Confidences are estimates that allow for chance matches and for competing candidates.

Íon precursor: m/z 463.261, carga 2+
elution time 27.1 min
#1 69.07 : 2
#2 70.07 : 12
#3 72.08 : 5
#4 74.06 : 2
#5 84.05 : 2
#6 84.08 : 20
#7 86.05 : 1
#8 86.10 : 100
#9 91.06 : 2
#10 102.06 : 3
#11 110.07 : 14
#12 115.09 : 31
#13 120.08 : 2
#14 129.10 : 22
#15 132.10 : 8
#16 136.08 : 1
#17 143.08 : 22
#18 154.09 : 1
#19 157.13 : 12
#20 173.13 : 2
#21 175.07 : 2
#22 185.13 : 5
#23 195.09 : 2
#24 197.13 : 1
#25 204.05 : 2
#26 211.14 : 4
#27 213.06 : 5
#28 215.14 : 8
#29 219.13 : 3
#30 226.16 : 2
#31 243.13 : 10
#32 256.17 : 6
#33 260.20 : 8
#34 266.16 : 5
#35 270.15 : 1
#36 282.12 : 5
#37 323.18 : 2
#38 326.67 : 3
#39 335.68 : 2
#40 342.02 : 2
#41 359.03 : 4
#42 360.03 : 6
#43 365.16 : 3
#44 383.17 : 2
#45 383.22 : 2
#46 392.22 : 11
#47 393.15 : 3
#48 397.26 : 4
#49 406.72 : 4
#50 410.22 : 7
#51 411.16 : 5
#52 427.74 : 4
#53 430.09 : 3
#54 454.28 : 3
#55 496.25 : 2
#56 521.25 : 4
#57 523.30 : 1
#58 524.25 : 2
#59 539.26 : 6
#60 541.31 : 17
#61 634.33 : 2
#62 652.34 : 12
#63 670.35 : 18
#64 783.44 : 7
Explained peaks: [(132.10, "y1 +L"), (260.20, "y2 +K"), (397.26, "y3 +H"), (454.28, "y4 +G"), (541.31, "y5 +S"), (670.35, "y6 +E"), (335.68, "y6 2+"), (783.44, "y7 +I"), (392.22, "y7 2+"), (427.74, "y8 2+ +A"), (143.08, "b2 +AA"), (256.17, "b3 +I"), (523.30, "y5-H2O"), (652.34, "y6-H2O"), (326.67, "y6-H2O 2+"), (383.22, "y7-H2O 2+"), (115.09, "a2"), (157.13, "int(AI-CO)"), (185.13, "int(AI)"), (195.09, "int(GH)"), (215.14, "int(IE-CO)"), (243.13, "int(IE)"), (266.16, "int(HK)"), (282.12, "int(SGH)"), (323.18, "int(GHK)"), (410.22, "int(SGHK)"), (411.16, "int(ESGH)"), (84.05, "immonium E-H2O"), (84.08, "immonium K-NH3"), (86.10, "immonium L/I"), (102.06, "immonium E"), (110.07, "immonium H")]
Match: AAIESGHKL, 99%
Mods: none | Intensity explained: 75% | Bonds covered: 8 of 8 | Protein: Peroxisome proliferator-activated receptor gamma coactivator-related protein 1 (PPRC1, Q5VV67) | Location: 1596-1604 | Order not shown by the fragments: none

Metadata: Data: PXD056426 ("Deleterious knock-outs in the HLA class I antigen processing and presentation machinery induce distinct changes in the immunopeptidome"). The sample material stems from Homo sapiens. Experimental condition: strain: HAP1; material: cultured cells; extract: HLA class I immunopeptides (W6/32 immunoprecipitation). Proteolytic digestion was not part of the sample preparation. Which instrument and fragmentation? Q Exactive HF and HCD.